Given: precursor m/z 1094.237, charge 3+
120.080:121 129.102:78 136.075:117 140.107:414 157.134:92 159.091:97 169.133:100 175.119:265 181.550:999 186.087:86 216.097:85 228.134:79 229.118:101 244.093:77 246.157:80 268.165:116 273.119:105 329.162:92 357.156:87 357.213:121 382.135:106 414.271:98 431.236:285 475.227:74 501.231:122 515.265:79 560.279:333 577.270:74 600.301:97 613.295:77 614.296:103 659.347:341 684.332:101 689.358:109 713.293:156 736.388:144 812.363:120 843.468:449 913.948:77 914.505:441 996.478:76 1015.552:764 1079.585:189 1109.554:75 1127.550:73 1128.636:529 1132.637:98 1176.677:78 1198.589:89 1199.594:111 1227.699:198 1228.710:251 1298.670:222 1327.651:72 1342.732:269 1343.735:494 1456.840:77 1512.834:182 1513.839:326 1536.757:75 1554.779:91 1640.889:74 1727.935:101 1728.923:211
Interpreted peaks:
mz,ion
175.119,y1
246.157,y2
431.236,y4
560.279,y5
659.347,y6
843.468,y7
914.505,y8
1015.552,y9
1128.636,y10
1227.699,y11
1342.732,y12
1512.834,y14
1640.889,y15
1727.935,y16
186.087,b2
613.295,b7
684.332,b8
1127.550,b11
1198.589,b12
1536.757,b15-NH3
216.097,int(SQ)
228.134,int(QV)
229.118,int(LD)
244.093,int(EN)
268.165,int(PVA)
273.119,int(QGS)
357.213,int(TAK(+56.03))
515.265,int(AMQK(+56.03))
1199.594,b12+i
1228.710,y11+i
1513.839,y14+i
Plausible peptides: {"GQGSSPVAMQK(+56.03)AQQVSQGLDVLTAK(+56.03)VENAAR": "90%"}
Modified residues: propionylation on K11 and propionylation on K25
Monoisotopic mass: 3279.6881 Da
Precursor neutral mass: 3279.689 Da

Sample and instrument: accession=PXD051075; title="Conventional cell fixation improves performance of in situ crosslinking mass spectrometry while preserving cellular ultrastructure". Species in the dataset: Escherichia coli and Homo sapiens. The digesting enzyme was trypsin. Instrument used: Orbitrap Eclipse. Fragmentation used: HCD.